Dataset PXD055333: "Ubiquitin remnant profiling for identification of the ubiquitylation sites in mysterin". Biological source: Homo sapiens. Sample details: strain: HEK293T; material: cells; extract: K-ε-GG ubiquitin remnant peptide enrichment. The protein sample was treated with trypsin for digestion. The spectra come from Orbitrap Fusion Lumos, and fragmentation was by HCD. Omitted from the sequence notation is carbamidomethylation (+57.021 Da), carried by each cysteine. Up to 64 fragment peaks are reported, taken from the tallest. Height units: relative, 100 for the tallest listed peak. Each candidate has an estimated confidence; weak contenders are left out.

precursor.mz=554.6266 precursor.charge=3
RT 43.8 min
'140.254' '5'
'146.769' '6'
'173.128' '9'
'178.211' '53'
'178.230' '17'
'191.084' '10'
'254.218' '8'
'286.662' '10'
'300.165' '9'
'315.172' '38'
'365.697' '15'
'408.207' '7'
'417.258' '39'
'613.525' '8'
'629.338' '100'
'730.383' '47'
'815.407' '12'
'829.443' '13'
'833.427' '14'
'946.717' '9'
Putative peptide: not identified